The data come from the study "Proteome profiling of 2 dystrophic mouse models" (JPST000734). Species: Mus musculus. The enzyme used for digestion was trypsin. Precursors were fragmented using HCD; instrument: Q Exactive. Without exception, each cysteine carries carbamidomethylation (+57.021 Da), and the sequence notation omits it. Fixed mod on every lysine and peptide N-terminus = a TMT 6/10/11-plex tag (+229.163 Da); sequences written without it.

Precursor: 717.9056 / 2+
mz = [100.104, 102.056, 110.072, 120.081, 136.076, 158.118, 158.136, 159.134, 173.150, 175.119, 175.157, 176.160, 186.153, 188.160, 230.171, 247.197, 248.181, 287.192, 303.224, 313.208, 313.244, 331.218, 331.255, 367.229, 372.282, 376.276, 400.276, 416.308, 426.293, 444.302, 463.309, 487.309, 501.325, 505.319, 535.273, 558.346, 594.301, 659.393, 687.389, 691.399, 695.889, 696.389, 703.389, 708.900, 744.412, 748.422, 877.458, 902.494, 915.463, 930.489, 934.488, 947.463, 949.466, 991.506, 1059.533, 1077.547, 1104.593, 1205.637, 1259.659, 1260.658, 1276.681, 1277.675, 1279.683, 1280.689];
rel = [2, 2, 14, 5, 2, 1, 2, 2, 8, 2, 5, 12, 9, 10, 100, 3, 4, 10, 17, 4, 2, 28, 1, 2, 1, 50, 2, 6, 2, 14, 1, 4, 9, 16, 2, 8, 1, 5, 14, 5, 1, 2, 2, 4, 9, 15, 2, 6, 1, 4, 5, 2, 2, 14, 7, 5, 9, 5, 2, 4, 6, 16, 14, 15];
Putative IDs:
1) TLGGEGWEK [very high]
Mods: only the fixed ones | Molecular formula: C59[13C]8H105N13[15N]2O19 | Theoretical neutral mass: 1433.7920 Da | Cleavages seen: 8 of 8 | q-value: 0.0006 | From protein: FAD synthase (Flad1, Q8R123) | Protein's organism: Mus musculus | Stretches of unproven order: none
Fragment ions: whole tag at 230.171, y1 at 376.276, b1 at 331.218, a1 at 303.224, y2 at 505.319, y4 at 748.422, b5 at 687.389, y7 at 991.506, b2 at 444.302, b6 at 744.412, y8 at 1104.593, b3 at 501.325, b4 at 558.346, b8 at 1059.533, a7 at 902.494, a2 at 416.308, a5 at 659.393, y6 at 934.488, y3 at 691.399, p-H2O++ at 708.900, b7 at 930.489, y2-H2O at 487.309, b2-H2O at 426.293, imm. E at 102.056, y5 at 877.458